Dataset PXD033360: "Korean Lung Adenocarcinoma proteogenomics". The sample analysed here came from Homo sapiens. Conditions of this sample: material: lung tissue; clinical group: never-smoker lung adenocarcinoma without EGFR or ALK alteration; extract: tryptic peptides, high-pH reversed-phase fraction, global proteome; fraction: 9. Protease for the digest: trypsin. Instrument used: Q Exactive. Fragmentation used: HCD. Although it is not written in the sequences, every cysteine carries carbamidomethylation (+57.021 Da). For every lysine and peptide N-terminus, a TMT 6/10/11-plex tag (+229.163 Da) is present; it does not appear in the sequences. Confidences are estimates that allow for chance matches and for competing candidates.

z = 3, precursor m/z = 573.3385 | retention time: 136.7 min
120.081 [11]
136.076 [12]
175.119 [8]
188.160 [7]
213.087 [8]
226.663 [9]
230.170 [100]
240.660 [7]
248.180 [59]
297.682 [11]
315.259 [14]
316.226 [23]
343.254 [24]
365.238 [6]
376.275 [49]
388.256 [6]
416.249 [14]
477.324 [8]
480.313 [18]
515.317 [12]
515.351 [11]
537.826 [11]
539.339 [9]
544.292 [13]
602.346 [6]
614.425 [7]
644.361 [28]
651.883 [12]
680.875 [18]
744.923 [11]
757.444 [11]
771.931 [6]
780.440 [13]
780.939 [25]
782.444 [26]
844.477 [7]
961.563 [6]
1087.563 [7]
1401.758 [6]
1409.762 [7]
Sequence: WVEISNEVRK
Confidence in the match: 0.99
PTMs: only the fixed ones; Molecular formula: C72[13C]8H130N18[15N]2O21; Calculated mass: 1716.9928 Da; Explained intensity: 47%; Source protein: Nucleolar transcription factor 1 (UBTF, P17480); Residues: 72-81; Species: Homo sapiens
Fragment ions: y1 at 376.275, y3^2+ at 316.226, y6 at 961.563, y7^2+ at 537.826, y8^2+ at 602.346, y9^2+ at 651.883, b1 at 416.249, b2 at 515.317, b3 at 644.361, b4 at 757.444, b5 at 844.477, b7 at 1087.563, y2-NH3 at 515.351, a1 at 388.256, tag ion at 230.170